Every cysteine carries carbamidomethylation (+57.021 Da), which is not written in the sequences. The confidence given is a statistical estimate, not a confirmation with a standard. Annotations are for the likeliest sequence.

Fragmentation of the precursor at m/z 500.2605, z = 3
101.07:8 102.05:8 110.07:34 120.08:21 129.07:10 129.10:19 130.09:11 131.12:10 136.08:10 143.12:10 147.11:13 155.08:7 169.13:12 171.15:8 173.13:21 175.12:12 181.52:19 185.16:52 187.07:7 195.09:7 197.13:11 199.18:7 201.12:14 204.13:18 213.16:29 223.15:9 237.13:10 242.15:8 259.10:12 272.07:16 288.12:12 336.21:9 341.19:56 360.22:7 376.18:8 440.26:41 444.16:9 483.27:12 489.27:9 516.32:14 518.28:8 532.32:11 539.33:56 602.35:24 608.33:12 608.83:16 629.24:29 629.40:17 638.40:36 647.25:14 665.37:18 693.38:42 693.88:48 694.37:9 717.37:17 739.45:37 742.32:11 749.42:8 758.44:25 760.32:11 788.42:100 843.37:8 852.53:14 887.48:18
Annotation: 147.11 y1 +K; 204.13 y2 +G; 341.19 y3 +H; 440.26 y4 +V; 539.33 y5 +V; 638.40 y6 +V; 739.45 y7 +T; 852.53 y8 +L; 647.25 b6; 129.10 y1-H2O; 130.09 y1-NH3; 272.07 b2-NH3; 444.16 b4-NH3; 629.24 b6-H2O; 742.32 b7-H2O; 843.37 b8-H2O; 101.07 a1; 288.12 internal TGE; 336.21 internal VVH; 102.05 Imm-E; 110.07 Imm-H
Proposed sequence: QCATGELTVVVHGK
Match confidence: 99%
Chemical formula: C63H107N19O21S | Calculated monoisotopic mass: 1497.7610 Da | Explained intensity: 38% | Backbone bonds with an ion: 8 of 13 | Order taken from the database: Q1-E6
Probable co-eluting peptide: IVADIEAAAK, charge 2, m/z 500.79; its peaks: 213.16 b2; 360.22 y4; 602.35 y6; 717.37 y7; 788.42 y8; 887.48 y9

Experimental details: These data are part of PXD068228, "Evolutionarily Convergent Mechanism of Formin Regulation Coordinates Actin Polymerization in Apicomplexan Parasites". This one is from Toxoplasma gondii ME49. Experimental condition: strain: ME49; extract: in-gel tryptic digest. Digestion protease: trypsin. Instrument of acquisition: Orbitrap Eclipse.